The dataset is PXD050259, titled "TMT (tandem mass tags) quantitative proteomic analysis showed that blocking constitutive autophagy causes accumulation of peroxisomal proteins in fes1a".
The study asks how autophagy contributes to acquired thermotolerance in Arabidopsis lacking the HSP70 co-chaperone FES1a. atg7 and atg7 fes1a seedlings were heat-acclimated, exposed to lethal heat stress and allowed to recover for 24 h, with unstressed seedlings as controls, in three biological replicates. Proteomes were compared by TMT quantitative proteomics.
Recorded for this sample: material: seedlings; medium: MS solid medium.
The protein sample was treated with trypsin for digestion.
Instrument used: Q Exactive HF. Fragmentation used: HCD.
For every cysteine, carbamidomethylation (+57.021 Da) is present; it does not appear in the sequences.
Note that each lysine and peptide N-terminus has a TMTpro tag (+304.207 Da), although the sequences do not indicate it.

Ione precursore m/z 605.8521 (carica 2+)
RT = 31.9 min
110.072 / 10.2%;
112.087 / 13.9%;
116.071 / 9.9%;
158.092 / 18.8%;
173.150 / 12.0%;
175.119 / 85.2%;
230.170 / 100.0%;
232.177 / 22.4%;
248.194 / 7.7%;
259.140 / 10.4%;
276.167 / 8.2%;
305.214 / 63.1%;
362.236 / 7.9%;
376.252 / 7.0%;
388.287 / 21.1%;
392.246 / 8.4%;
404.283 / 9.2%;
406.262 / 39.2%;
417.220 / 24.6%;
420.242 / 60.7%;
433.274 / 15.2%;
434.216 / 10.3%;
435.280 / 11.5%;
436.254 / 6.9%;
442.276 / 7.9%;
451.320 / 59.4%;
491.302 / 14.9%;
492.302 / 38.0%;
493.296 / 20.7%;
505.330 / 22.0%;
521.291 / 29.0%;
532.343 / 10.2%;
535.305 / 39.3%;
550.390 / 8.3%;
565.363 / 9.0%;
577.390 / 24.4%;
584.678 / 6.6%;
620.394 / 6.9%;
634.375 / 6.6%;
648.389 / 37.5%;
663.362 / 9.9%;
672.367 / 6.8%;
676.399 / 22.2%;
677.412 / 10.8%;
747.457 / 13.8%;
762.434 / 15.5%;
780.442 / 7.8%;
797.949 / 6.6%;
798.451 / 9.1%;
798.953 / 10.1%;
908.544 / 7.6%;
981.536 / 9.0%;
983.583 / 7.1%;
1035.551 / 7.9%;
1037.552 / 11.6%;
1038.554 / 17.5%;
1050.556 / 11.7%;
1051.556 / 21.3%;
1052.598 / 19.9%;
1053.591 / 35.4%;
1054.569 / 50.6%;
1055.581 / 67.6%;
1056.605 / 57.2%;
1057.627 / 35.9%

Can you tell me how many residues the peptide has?
The peptide is 8 residues long.

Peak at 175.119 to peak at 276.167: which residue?
The observed gap, 101.048, agrees with the residue mass of threonine (T), 101.048.

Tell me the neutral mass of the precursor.
The value is 1209.690 Da, the product of (m/z − 1.00728) and 2.

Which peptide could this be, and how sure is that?
#1 TELVTSTR - 99%

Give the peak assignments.
mz,ion
175.119,y1
276.167,y2
676.399,y6
406.262,b1
535.305,b2
648.389,b3
747.457,b4
158.092,y1-NH3
259.140,y2-NH3
620.394,a3
112.087,immonium R-NH3
305.214,whole tag